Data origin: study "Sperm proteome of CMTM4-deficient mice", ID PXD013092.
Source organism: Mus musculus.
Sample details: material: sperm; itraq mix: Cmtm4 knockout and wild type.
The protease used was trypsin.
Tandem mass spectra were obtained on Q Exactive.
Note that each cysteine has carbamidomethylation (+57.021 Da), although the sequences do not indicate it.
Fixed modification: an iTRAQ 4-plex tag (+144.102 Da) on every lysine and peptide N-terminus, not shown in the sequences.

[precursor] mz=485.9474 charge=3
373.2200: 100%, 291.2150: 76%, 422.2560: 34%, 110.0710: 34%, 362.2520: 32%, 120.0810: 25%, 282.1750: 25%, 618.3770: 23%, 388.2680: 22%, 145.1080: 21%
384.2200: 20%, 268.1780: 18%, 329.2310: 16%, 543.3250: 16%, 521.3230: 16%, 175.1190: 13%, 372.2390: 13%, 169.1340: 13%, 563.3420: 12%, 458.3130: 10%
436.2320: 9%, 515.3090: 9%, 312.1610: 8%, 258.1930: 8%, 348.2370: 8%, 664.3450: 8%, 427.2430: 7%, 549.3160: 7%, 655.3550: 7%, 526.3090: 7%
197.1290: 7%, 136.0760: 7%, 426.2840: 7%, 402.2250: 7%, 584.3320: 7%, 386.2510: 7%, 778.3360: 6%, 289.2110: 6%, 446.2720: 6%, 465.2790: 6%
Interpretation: ALPHFGAPVMK (good)
Modified residues: only the fixed ones
Calculated mass: 1454.8312 Da
Precursor error: -7.4 ppm
Share of listed intensity explained: 48%
Backbone bonds with an ion: 8 of 10
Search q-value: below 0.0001
Taxon: Mus musculus
Residues the ladder does not order: A1-L2, F5-G6
Annotated peaks: 291.2150: y1 | 422.2560: y2 | 521.3230: y3 | 618.3770: y4 | 329.2310: b2 | 426.2840: b3 | 563.3420: b4 | 282.1750: b4^2 | 384.2200: b6^2 | 169.1340: PV-CO internal | 197.1290: PV internal | 110.0710: imm(H) | 120.0810: imm(F) | 145.1080: whole tag